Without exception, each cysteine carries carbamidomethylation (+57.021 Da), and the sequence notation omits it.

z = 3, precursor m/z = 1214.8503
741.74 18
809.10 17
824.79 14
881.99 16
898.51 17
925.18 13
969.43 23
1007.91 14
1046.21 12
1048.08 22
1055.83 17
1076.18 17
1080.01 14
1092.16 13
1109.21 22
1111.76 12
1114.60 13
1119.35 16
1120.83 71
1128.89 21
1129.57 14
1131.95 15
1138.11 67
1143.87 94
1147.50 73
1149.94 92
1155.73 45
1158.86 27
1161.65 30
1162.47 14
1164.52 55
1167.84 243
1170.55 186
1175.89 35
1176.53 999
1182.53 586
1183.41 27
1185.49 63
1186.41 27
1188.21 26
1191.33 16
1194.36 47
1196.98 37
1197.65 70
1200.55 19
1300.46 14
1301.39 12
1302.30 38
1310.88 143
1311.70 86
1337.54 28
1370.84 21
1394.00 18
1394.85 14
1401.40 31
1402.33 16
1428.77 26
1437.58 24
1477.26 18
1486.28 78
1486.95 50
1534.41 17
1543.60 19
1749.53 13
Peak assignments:
969.43	y9
1185.49	y11 +TD
1401.40	y13 +TD
1310.88	y23^2
1486.28	y26^2 +PSS[Phospho]
1337.54	b23^2
1486.95	b26^2 +AEV
1182.53	precursor-H3PO4^3
1186.41	y11 iso1
1402.33	y13 iso1
Proposed sequence: TTS[Phospho]TSNPSS[Phospho]PAPDWYKDFVTDTDAEVLEHSGK (confidence 20%); alternatively TTSTSNPS[Phospho]S[Phospho]PAPDWYKDFVTDTDAEVLEHSGK (confidence 15%); alternatively TTSTS[Phospho]NPSS[Phospho]PAPDWYKDFVTDTDAEVLEHSGK (confidence 10%); alternatively T[Phospho]TSTSNPSS[Phospho]PAPDWYKDFVTDTDAEVLEHSGK (confidence 10%)

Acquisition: Sampled organism(s): Mus musculus. Sample details: run type: fraction series; material: testis; extract: phosphopeptides, SCX-IMAC enrichment; fraction: 7. Proteins were subjected to digestion with trypsin. Run on LTQ Orbitrap, fragmented with CID. The fragment scans are low resolution (about ±0.5 m/z).